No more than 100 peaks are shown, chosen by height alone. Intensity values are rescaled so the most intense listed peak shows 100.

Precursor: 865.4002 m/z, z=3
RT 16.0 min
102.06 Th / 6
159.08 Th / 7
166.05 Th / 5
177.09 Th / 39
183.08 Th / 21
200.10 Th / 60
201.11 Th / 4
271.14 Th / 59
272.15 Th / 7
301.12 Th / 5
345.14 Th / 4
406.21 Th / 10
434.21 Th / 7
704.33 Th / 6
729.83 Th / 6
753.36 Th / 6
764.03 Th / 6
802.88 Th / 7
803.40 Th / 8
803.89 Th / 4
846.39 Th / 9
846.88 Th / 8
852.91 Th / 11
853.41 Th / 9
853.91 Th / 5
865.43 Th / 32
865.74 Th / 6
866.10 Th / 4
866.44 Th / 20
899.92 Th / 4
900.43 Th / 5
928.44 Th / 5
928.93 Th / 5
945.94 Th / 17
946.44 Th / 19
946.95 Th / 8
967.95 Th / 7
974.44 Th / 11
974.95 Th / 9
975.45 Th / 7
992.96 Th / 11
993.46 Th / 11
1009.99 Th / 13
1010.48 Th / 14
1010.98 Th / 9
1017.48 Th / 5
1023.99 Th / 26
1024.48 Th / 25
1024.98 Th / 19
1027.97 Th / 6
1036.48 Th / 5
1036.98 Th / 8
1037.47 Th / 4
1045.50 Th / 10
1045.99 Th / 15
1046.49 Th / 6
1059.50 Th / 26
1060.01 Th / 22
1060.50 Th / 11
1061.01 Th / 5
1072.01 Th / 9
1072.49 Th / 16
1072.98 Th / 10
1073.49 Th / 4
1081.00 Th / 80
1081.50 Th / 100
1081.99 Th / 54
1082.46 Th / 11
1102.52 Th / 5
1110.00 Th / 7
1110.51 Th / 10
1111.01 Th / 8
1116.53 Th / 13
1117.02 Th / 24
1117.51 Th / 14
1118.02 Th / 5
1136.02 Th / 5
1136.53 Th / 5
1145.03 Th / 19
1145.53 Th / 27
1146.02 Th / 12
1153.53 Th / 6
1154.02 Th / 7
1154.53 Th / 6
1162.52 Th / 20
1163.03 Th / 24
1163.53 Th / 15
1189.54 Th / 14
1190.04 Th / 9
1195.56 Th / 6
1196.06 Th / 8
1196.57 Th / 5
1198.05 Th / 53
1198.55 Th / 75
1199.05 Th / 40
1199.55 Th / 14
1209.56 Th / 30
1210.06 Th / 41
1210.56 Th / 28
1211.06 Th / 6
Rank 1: AQAYPEGSADRRLSSDADGVANGESA (99%)
PTMs: none
Chemical formula: C104H164N34O44
Monoisotopic mass: 2593.1641 Da
Mass error: +5.7 ppm
Matched intensity: 70%
Bond coverage: 13 of 25
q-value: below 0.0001
Neutral mass: 2593.179 Da
Order not fixed by the main ion series: A1-Q2, P5-E6, G7-D10, R11-D16, A17-D18, S25-A26
Identified fragments: 1081.50 = y22++ 13C, 1081.00 = y22++, 1198.55 = y24++ 13C, 200.10 = b2+, 271.14 = b3+, 1198.05 = y24++, 1210.06 = b24++ 13C, 1199.05 = y24++ 13C2, 177.09 = y2+, 1209.56 = b24++, 1210.56 = b24++ 13C2, 1145.53 = b23++ 13C, 1023.99 = b20++, 1059.50 = b21++, 1024.48 = b20++ 13C, 1163.03 = y23++ 13C, 1060.01 = b21++ 13C, 183.08 = b2-NH3+, 1162.52 = y23++, 946.44 = b18++ 13C, 1145.03 = b23++, 1024.98 = b20++ 13C2, 945.94 = b18++, 1072.49 = y22-NH3++, 1163.53 = y23++ 13C2, 1189.54 = y24-NH3++, 1199.55 = y24++ 13C3, 1116.53 = b22++, 852.91 = b16++, 974.44 = b19++, 853.41 = b16++ 13C, 974.95 = b19++ 13C, 1190.04 = y24-NH3++ 13C, 946.95 = b18++ 13C2, 1154.02 = y23-H2O++ 13C, 272.15 = b3+ 13C, 434.21 = b4+, 975.45 = b19++ 13C2, 802.88 = y16++, 967.95 = y20++, 159.08 = y2-H2O+, 1211.06 = b24++ 13C3, 102.06 = immonium E, 1154.53 = y23-H2O++ 13C2, 1153.53 = y23-H2O++, 704.33 = y8+, 301.12 = internal NGE, 1136.02 = b23-H2O++, 853.91 = b16++ 13C2, 345.14 = y4-H2O+, 201.11 = b2+ 13C

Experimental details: Organism(s): Acididesulfobacillus acetoxydans. Experimental condition: strain: DSM 29876; material: cells; medium: anoxic basal medium with glycerol and yeast extract; time: mid-exponential phase; treatment: sulfate as electron acceptor (20 mM sulfate). Peptides were produced with trypsin as the protease. Acquisition details: instrument Orbitrap Exploris 480, fragmentation HCD.